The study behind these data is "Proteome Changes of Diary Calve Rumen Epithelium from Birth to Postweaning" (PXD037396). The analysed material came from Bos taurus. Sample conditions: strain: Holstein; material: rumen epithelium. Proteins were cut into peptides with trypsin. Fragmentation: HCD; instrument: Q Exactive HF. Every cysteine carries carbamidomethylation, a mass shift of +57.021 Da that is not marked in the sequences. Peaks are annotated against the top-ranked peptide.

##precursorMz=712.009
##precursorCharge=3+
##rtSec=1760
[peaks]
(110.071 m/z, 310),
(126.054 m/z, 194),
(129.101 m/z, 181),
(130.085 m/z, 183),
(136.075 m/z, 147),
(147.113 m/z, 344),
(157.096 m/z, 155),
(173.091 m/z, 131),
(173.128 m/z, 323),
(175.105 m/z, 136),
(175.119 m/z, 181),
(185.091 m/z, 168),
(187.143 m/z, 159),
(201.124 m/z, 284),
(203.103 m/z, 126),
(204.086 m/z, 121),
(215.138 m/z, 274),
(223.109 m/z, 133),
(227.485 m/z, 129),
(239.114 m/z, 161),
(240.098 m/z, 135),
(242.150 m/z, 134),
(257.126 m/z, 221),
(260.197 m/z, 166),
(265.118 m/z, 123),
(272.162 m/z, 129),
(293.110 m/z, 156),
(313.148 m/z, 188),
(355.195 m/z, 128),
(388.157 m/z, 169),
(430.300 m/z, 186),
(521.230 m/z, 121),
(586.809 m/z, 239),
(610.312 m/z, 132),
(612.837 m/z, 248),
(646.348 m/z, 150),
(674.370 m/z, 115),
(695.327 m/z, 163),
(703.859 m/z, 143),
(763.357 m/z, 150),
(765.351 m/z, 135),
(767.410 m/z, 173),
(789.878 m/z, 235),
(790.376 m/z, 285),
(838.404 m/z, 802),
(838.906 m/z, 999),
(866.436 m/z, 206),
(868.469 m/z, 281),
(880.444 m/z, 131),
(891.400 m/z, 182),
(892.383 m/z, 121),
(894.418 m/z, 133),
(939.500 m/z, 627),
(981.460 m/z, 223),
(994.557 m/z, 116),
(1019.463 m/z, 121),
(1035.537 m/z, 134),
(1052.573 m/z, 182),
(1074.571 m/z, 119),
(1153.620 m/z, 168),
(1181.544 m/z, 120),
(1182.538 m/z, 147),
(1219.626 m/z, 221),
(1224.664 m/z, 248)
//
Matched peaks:
147.11 y1
260.20 y2
187.14 y3 2+
430.30 y4
674.37 y6
789.88 y13 2+
838.40 y14 2+
203.10 b2
129.10 y1-H2O
130.09 y1-NH3
185.09 b2-H2O
313.15 b3-H2O
765.35 b7-NH3
175.11 a2
790.38 y13 2+ isotope
838.91 y14 2+ isotope
Peptide call: TTQQPPEQCDFKEN(+0.98)GLLK (prob. 0.90)
Mods: deamidation on N14; Formula: C91H144N24O33S; Calculated mass: 2133.0048 Da; Share of listed intensity explained: 34%; Protein: Cathelicidin-1 (CATHL1, P22226); Location: 88-105; Organism: Bos taurus; Order not shown by the fragments: P6-K12, E13-N14